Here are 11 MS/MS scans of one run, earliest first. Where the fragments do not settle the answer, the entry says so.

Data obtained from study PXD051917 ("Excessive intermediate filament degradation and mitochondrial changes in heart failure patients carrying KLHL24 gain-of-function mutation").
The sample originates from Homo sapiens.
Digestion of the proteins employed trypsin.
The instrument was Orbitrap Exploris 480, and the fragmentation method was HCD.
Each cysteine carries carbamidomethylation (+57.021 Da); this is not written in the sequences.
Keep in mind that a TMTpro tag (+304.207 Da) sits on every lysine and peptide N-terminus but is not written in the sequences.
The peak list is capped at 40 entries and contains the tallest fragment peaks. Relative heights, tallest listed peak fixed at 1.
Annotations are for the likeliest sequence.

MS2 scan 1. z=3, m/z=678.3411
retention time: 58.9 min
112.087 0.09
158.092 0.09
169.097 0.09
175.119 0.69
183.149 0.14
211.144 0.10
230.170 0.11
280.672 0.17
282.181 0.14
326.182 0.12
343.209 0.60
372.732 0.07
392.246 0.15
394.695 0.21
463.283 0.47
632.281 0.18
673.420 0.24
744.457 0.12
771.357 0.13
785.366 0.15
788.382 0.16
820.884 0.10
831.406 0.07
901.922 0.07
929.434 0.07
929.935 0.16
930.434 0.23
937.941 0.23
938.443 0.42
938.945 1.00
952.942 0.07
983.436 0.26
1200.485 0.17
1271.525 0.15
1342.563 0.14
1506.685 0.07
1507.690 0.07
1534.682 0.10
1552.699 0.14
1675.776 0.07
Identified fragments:
y1: 175.119
y3: 343.209
y5: 632.281
y6: 788.382
y6++: 394.695
y14++: 785.366
y15++: 820.884
b1: 392.246
b2: 463.283
b4: 673.420
b5: 744.457
y1-NH3: 158.092
y3-NH3: 326.182
y6-NH3: 771.357
y8-NH3: 983.436
y10-NH3: 1200.485
y11-NH3: 1271.525
y12-NH3: 1342.563
y14-NH3: 1552.699
int. AP: 169.097
int. PL-CO: 183.149
int. PL: 211.144
int. APL: 282.181
imm(R-NH3): 112.087
ID: SAPLAAGCPDRCEPAR with an M+1 precursor 99%

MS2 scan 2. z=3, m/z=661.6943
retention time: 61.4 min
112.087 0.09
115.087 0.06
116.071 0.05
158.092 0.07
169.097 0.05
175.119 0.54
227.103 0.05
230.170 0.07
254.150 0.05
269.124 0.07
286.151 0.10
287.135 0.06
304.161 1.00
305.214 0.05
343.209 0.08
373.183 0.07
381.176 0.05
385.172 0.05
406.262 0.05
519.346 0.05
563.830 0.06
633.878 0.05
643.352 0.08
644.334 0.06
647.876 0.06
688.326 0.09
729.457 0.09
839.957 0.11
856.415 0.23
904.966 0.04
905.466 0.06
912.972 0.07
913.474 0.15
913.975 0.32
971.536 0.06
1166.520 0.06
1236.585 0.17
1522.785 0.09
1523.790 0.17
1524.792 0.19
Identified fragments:
y1: 175.119
y2: 304.161
y6: 688.326
y8: 856.415
y12: 1236.585
b1: 406.262
b2: 519.346
b8++: 563.830
b10++: 647.876
b14++: 839.957
y1-NH3: 158.092
y2-H2O: 286.151
y2-NH3: 287.135
b4-NH3: 729.457
int. PA: 169.097
int. PE: 227.103
int. PGPE: 381.176
int. PATD: 385.172
imm(R-NH3): 112.087
cleaved tag: 305.214
ID: TLARPGPEPAPATDER with an M+1 precursor 90%

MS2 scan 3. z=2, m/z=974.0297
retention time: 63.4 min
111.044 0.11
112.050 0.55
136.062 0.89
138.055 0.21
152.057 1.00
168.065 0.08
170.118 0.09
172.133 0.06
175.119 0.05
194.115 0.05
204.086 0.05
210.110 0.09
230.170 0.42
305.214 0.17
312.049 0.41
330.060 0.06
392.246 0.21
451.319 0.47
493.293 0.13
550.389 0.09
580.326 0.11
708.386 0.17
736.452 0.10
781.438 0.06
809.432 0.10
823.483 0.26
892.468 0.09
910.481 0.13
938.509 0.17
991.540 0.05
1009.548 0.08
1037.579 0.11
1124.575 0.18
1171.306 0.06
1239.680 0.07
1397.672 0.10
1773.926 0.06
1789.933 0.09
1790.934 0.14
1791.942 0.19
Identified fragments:
y1: 451.319
y2: 550.389
y4: 736.452
y5: 823.483
y6: 938.509
y7: 1037.579
y9: 1239.680
b1: 392.246
b2: 493.293
b3: 580.326
b4: 708.386
b5: 809.432
b6: 910.481
b7: 1009.548
b8: 1124.575
b11: 1397.672
b6-H2O: 892.468
b7-H2O: 991.540
a5: 781.438
cleaved tag: 305.214
ID: STSQTTVDSGEVK 99%

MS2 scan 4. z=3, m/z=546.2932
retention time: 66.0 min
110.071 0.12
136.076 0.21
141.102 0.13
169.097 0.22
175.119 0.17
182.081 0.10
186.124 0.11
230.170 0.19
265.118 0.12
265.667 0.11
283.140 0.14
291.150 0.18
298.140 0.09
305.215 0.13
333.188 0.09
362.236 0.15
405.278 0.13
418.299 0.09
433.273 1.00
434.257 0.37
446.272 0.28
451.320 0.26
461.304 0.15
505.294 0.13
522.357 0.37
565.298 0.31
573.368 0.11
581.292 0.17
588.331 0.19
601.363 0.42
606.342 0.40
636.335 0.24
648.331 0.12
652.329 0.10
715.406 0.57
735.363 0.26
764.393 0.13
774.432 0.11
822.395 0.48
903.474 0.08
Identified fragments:
y1: 175.119
y3: 333.188
y4: 446.272
y6: 648.331
y7: 735.363
y8: 822.395
b1: 362.236
b2: 433.273
b4: 601.363
b5: 715.406
a2: 405.278
a4: 573.368
int. AP-CO: 141.102
int. AP: 169.097
int. PAN: 283.140
cleaved tag: 305.215
ID: GAPANVSSSDLTGR with an M+1 precursor 99%

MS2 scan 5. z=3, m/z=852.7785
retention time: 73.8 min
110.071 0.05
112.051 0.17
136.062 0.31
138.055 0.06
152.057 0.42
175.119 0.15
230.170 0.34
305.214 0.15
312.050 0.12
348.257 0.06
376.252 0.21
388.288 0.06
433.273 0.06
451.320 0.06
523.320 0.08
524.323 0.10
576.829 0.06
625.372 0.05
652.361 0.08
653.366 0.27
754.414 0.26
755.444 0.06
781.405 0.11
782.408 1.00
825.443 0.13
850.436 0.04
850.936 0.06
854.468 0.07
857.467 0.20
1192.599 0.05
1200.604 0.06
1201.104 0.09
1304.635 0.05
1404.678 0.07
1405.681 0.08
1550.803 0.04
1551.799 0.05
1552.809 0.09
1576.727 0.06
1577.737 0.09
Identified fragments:
y1: 175.119
y7: 857.467
y12: 1404.678
y14: 1576.727
b1: 433.273
b5++: 576.829
b10++: 850.436
b9-H2O: 1552.809
cleaved tag: 305.214
b10++ iso1: 850.936
y12 iso1: 1405.681
y14 iso1: 1577.737
ID: QKN(deam)GDTSTEEPMLNVQR 80%

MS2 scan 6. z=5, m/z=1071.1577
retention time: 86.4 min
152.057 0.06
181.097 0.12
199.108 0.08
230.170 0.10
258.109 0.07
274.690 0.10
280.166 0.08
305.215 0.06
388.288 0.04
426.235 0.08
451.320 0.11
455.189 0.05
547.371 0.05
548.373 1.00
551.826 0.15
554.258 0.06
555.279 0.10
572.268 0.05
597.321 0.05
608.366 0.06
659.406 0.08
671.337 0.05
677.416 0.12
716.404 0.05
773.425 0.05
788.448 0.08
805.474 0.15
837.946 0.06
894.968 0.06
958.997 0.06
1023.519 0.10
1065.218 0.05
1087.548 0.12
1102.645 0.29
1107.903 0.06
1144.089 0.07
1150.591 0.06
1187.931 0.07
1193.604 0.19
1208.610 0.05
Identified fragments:
y1: 451.320
y2: 548.373
y2++: 274.690
y3: 677.416
y4: 805.474
y7: 1102.645
y7++: 551.826
b2: 597.321
b5++: 608.366
b7++: 716.404
b8++: 773.425
b9++: 837.946
b10++: 894.968
b11++: 958.997
b12++: 1023.519
b13++: 1087.548
b14++: 1144.089
b15++: 1208.610
b19+++: 1065.218
b20+++: 1107.903
b21+++: 1150.591
b22+++: 1193.604
y3-H2O: 659.406
y4-NH3: 788.448
int. PT-H2O: 181.097
int. PT: 199.108
int. QE: 258.109
int. PTVQ: 426.235
int. PTVQE: 555.279
cleaved tag: 305.215
ID: YEVSKSENENQEQIEESKEQQEPSSGGSVVPTVQEPK with an M+1 precursor 95%

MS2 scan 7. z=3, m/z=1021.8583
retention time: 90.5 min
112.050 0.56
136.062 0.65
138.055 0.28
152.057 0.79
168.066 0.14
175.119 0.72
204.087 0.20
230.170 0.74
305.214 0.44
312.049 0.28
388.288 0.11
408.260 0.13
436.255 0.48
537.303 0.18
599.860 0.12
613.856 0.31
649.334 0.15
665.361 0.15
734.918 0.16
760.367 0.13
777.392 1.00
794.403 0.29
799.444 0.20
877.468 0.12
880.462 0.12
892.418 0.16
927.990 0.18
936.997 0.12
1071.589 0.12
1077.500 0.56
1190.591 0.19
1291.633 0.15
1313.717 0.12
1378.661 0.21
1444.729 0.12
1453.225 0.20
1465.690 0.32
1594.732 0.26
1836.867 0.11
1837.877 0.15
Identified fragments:
y1: 175.119
y5: 649.334
y6: 777.392
y7: 892.418
y9: 1077.500
y10: 1190.591
y11: 1291.633
y12: 1378.661
y13: 1465.690
y14: 1594.732
y16: 1836.867
b1: 436.255
b2: 537.303
b3: 665.361
b4: 794.403
b5++: 613.856
b7++: 734.918
b8++: 799.444
b11++: 936.997
b20++: 1444.729
y6-NH3: 760.367
b10-H2O++: 877.468
b11-H2O++: 927.990
a1: 408.260
cleaved tag: 305.214
y16 iso1: 1837.877
ID: MTQEKLEESSTIGQDQTLMER with an M+1 precursor 99%

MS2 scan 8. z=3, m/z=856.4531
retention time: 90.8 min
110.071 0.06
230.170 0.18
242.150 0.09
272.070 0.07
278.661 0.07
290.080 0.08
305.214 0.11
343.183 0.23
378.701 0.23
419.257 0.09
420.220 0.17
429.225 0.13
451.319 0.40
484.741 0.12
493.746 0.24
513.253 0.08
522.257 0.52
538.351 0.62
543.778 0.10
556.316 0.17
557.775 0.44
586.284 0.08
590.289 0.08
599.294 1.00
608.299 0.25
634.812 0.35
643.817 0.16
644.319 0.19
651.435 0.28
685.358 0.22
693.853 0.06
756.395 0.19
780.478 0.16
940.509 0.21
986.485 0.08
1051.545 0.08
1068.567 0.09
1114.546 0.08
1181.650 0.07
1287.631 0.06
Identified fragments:
y1: 451.319
y2: 538.351
y3: 651.435
y4: 780.478
y5: 940.509
y6: 1068.567
y7: 1181.650
b1: 419.257
b2: 556.316
b2++: 278.661
b3: 685.358
b3++: 343.183
b4: 756.395
b4++: 378.701
b5++: 429.225
b6: 986.485
b6++: 493.746
b7++: 522.257
b8: 1114.546
b8++: 557.775
b9++: 608.299
b10++: 643.817
y6-NH3: 1051.545
b5-H2O++: 420.220
b6-H2O++: 484.741
b7-H2O++: 513.253
b9-H2O++: 599.294
b10-H2O++: 634.812
int. LQ: 242.150
int. CE-H2O: 272.070
int. CE: 290.080
imm(H): 110.071
cleaved tag: 305.214
b10++ iso1: 644.319
ID: NHEATEGATAVLQCELSK with an M+1 precursor 99%

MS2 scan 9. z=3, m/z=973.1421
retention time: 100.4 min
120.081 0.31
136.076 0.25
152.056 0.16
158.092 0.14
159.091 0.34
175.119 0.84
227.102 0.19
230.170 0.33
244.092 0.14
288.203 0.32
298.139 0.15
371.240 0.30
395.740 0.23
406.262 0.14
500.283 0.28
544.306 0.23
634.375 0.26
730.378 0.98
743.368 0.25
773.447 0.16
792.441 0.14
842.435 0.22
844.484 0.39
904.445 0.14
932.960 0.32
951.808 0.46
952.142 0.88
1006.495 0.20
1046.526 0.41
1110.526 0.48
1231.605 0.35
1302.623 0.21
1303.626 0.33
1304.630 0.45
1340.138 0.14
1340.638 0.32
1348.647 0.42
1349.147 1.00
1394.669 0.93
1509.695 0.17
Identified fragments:
y1: 175.119
y2: 288.203
y9: 1110.526
b1: 406.262
b3: 634.375
b4++: 395.740
b7++: 544.306
b10++: 730.378
b13++: 904.445
b14++: 932.960
b15++: 1006.495
y1-NH3: 158.092
y3-CH4SO: 371.240
y4-CH4SO: 500.283
y6-CH4SO: 743.368
y7-CH4SO: 842.435
y9-CH4SO: 1046.526
y11-CH4SO: 1231.605
y12-CH4SO: 1394.669
y13-CH4SO: 1509.695
b4-NH3: 773.447
b5-NH3: 844.484
precursor-CH4SO+++: 951.808
int. PE: 227.102
int. NE: 244.092
int. APE: 298.139
imm(F): 120.081
imm(Y): 136.076
imm(W): 159.091
precursor-CH4SO+++ iso1: 952.142
ID: TLDRAPEAWDYGQGFVNEEM(ox)IR 90%

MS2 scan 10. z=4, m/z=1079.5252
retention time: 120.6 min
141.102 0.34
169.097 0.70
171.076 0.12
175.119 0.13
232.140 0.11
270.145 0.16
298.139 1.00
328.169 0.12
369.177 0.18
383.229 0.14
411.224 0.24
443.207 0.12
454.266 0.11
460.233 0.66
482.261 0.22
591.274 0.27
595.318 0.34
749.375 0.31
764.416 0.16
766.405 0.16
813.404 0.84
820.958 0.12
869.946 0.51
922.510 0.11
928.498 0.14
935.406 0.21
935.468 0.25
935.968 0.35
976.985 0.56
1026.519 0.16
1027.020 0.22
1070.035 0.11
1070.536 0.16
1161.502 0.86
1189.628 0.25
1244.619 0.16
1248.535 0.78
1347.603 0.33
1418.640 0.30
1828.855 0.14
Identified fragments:
y1: 175.119
y2: 232.140
y4: 460.233
y5: 591.274
y8: 935.406
y10: 1161.502
y11: 1248.535
y12: 1347.603
y13: 1418.640
y17: 1828.855
b5: 766.405
b6: 922.510
b11++: 749.375
b12++: 813.404
b13++: 869.946
b14++: 935.468
y4-NH3: 443.207
b9-H3PO4: 1189.628
b9-H3PO4++: 595.318
b12-H3PO4++: 764.416
b13-H3PO4++: 820.958
b15-H2O++: 976.985
b16-H2O++: 1026.519
b17-H2O++: 1070.035
b17-NH3++: 1070.536
int. AP-CO: 141.102
int. AP: 169.097
int. PAE: 298.139
int. APAE: 369.177
int. PAEI: 411.224
int. PAEIA: 482.261
b14++ iso1: 935.968
b16-H2O++ iso1: 1027.020
ID: GAFADRPTS(ph)PIQIMTVSTSAAPAEIAVSPESQEMPMGR 80%; else GAFADRPT(ph)SPIQIMTVSTSAAPAEIAVSPESQEMPMGR 10%
The peaks do not settle the modification site.

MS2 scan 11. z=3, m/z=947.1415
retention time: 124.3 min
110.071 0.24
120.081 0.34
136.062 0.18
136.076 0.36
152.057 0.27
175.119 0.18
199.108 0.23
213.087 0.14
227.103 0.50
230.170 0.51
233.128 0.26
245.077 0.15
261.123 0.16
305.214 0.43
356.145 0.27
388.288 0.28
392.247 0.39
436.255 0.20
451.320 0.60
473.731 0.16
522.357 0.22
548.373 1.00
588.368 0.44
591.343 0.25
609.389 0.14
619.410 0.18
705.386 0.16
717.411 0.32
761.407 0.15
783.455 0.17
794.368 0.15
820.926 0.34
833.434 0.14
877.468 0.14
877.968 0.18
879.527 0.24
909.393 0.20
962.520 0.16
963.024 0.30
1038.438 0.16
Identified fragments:
y1: 451.320
y2: 548.373
y3: 619.410
y5: 879.527
b1: 392.247
b3: 588.368
b4: 717.411
imm(F): 120.081
imm(Y): 136.076
cleaved tag: 305.214
ID: SPVEM(ox)DEDFDVIFDPYAPK with an M+1 precursor 90%